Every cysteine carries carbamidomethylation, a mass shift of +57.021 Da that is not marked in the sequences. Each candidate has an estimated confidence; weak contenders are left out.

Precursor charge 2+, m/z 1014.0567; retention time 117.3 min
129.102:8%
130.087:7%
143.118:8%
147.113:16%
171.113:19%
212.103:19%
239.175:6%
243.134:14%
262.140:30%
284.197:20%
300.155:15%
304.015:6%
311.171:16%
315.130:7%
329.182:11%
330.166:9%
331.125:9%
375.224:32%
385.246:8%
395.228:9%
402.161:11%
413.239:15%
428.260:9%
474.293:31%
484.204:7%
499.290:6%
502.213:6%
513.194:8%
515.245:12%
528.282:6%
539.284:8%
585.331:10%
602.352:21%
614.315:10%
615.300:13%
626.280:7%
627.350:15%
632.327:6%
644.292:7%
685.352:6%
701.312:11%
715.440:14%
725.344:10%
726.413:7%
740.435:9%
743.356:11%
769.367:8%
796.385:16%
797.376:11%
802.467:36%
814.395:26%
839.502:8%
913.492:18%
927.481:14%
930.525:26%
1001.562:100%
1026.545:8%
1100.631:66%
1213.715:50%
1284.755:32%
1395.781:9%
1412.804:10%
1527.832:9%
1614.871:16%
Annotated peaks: y1-18 (129.102) | y1-17 (130.087) | a2 (143.118) | y1 (147.113) | b2 (171.113) | internal-LE (243.134) | y2 (262.140) | b3 (284.197) | internal-GLE (300.155) | internal-QSL-18 (311.171) | internal-DQA (315.130) | internal-QSL (329.182) | internal-LES (330.166) | internal-SDQ (331.125) | y3 (375.224) | a4 (385.246) | b4-18 (395.228) | internal-SDQA (402.161) | b4 (413.239) | y4 (474.293) | y5 (602.352) | b6 (615.300) | y6 (715.440) | b7-18 (725.344) | b7 (743.356) | b8-18 (796.385) | y7 (802.467) | b8 (814.395) | y8-17 (913.492) | b9 (927.481) | y8 (930.525) | y9 (1001.562) | b10 (1026.545) | y10 (1100.631) | y11 (1213.715) | y12 (1284.755) | y13-17 (1395.781) | y13 (1412.804) | y14 (1527.832) | y15 (1614.871)
Ranking: {"LGLESDQALVAQSLQVIDK": "99%"}
Mods: none; Chemical formula: C88H151N23O31; Precursor error: +2.1 ppm; Share of listed intensity explained: 79%; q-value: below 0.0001; Precursor neutral mass: 2026.099 Da; Stretches of unproven order: L1-G2

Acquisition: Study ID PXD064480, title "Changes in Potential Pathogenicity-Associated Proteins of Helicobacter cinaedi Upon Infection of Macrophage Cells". Sample: Helicobacter cinaedi CCUG 18818 = ATCC BAA-847. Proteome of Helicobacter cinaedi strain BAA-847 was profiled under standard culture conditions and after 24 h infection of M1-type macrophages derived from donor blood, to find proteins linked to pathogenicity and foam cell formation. Experimental condition: strain: ATCC BAA-847. Peptides were generated by digestion with trypsin. Spectra were acquired on Q Exactive HF.